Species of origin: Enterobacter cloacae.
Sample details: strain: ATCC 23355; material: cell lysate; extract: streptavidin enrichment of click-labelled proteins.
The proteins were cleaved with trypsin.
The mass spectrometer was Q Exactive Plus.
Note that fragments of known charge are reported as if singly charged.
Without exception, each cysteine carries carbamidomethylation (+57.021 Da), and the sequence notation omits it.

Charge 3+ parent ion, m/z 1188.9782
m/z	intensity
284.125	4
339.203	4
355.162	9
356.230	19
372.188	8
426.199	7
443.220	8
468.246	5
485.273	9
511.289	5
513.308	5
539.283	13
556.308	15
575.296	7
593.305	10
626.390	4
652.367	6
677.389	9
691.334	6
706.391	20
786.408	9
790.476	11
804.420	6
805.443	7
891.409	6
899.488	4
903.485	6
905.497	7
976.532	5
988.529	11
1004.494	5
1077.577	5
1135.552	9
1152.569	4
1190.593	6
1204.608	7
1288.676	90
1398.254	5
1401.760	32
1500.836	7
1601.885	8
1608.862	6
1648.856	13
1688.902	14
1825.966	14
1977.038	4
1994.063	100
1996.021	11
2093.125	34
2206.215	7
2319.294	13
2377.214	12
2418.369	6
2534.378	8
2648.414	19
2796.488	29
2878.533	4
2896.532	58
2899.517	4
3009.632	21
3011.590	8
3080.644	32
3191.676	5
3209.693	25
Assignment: IAK[Carbamyl]EALTFDDVLLVPAHSTVLPNTADLSTQLTK 90%
PTMs: carbamylation on K3
Formula: C159H262N40O52
Precursor mass error: +1.1 ppm
Explained intensity: 72%
Backbone bonds with an ion: 22 of 32
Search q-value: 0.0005
Protein: Inosine-5'-monophosphate dehydrogenase (guaB, A0A330EP11)
Species: Enterobacter cloacae
Assignments: {"b3-NH3": 339.203, "b3": 356.230, "internal AK[Carbamyl]E": 372.188, "b4-NH3": 468.246, "b4": 485.273, "b5": 556.308, "internal PAHSTV": 593.305, "b6-NH3": 652.367, "y6": 677.389, "y7": 790.476, "b8-H2O": 899.488, "y8": 905.497, "y9": 976.532, "y19-H2O(2+)": 988.529, "y10": 1077.577, "y12": 1288.676, "y26(2+)": 1398.254, "y13": 1401.760, "y14": 1500.836, "y15": 1601.885, "y16": 1688.902, "y17": 1825.966, "y19-NH3": 1977.038, "y19": 1994.063, "y20": 2093.125, "y21": 2206.215, "y22": 2319.294, "y23": 2418.369, "y25": 2648.414, "y27-H2O": 2878.533, "y27": 2896.532, "y28": 3009.632, "y29": 3080.644, "y30-H2O": 3191.676, "y30": 3209.693}